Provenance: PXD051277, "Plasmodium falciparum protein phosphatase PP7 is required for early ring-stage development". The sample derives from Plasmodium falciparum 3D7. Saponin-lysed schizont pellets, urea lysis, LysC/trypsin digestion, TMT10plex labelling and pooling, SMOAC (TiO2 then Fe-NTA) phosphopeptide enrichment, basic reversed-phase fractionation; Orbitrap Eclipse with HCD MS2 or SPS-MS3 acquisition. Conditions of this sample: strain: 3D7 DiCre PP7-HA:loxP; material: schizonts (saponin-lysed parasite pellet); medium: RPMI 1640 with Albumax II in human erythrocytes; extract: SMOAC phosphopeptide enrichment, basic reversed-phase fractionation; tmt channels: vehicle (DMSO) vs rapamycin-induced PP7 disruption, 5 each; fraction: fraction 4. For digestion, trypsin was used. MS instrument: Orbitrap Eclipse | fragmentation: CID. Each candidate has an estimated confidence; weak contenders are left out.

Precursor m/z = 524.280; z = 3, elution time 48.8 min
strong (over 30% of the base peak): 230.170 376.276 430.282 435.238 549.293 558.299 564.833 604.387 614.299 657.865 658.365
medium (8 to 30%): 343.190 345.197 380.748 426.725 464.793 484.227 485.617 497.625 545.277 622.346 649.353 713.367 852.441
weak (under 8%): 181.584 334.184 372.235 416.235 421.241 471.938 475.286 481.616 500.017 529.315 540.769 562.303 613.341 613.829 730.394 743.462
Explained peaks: y(5)(2+) (430.282), y(8)-98(2+) (564.833), y(1) (376.276), b(8)-98(2+) (549.293), b(6)-98(2+) (435.238), b(4)-98 (614.299), y(3) (604.387), whole tag (230.170), b(1) (345.197), y(6)-98(2+) (464.793), b(3) (545.277), b(6)(2+) (484.227), y(4)(2+) (380.748), b(5)-98 (713.367), y(4)-17(2+) (372.235), y(4)-17 (743.462), b(2) (416.235), b(7)(2+) (540.769), y(7)-98(2+) (529.315)
Peptide: [TMT6plex]-DAES[Phospho]VRIDK[TMT6plex] (confident, 99%)
PTMs: a TMT 6/10/11-plex tag on the N-terminus, phosphorylation on S4 and a TMT 6/10/11-plex tag on K9; Calculated mass: 1569.8169 Da; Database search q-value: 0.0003; Protein match: Uncharacterized protein (PF3D7_1418200, Q8ILR4); Precursor neutral mass: 1569.818 Da; Order taken from the database: none